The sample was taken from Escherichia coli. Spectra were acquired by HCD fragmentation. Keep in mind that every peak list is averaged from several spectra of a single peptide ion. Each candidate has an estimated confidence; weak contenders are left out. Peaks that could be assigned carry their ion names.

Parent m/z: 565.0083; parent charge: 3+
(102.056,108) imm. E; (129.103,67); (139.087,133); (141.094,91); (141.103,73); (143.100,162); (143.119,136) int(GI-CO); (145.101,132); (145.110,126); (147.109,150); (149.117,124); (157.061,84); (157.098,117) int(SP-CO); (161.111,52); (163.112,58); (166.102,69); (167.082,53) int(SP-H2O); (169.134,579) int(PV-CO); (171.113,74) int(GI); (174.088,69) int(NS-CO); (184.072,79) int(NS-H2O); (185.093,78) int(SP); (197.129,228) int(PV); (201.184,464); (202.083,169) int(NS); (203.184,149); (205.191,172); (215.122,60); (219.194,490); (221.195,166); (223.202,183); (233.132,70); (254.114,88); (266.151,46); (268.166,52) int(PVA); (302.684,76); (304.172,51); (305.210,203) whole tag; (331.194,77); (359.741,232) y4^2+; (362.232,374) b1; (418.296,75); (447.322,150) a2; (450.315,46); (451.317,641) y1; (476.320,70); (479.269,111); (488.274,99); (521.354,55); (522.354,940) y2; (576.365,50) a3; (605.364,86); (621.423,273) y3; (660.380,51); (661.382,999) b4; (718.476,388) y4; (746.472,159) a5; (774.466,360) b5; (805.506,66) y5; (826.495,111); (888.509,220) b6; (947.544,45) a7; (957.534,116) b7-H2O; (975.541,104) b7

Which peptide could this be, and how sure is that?
(itraq8)-GLEGINSPVAK(itraq8)
Match confidence: confident

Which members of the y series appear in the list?
y1, y2, y3, y4 and y5.

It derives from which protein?
Aspartate--tRNA ligase (aspS, P21889), residues 360 to 370.